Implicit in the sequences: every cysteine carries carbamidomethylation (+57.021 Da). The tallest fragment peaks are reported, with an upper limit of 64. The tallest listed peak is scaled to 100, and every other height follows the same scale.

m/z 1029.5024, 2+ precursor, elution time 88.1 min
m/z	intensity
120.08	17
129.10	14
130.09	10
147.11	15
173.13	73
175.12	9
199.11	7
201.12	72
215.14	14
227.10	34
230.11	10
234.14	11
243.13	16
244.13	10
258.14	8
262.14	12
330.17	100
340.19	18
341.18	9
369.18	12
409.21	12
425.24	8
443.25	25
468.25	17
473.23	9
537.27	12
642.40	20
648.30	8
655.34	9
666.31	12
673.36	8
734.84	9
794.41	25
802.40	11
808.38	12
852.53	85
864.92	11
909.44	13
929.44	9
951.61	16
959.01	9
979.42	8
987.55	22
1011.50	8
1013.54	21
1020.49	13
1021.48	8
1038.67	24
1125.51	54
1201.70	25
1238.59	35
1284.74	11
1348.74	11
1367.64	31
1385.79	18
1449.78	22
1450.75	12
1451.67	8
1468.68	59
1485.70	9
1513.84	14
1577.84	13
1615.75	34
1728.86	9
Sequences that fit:
1) SIELFTEISEDKEQFDK, 0.99
Modifications: none
Molecular formula: C91H140N20O34
Precursor error: +3.0 ppm
Precursor neutral mass: 2056.990 Da
Order not fixed by the main ion series: S1-I2, S9-E10
Assignments: y(1) = 147.11; y(2) = 262.14; y(3) = 409.21; y(4) = 537.27; y(5) = 666.31; y(6) = 794.41; y(7) = 909.44; y(9) = 1125.51; y(10) = 1238.59; y(11) = 1367.64; y(12) = 1468.68; y(12)++ = 734.84; y(13) = 1615.75; y(13)++ = 808.38; y(14)++ = 864.92; y(15)++ = 929.44; b(2) = 201.12; b(3) = 330.17; b(4) = 443.25; y(1)-H2O = 129.10; y(1)-NH3 = 130.09; y(2)-H2O = 244.13; y(5)-H2O = 648.30; y(12)-NH3 = 1451.67; b(4)-H2O = 425.24; b(6)-H2O = 673.36; b(7)-H2O = 802.40; a(2) = 173.13; precursor-H2O++ = 1020.49; int IE-CO = 215.14; int IE = 243.13; int KE = 258.14; immonium F = 120.08

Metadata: Sample from Sporothrix sp. The protein sample was treated with trypsin for digestion. The instrument was Orbitrap Exploris 480, and the fragmentation method was HCD.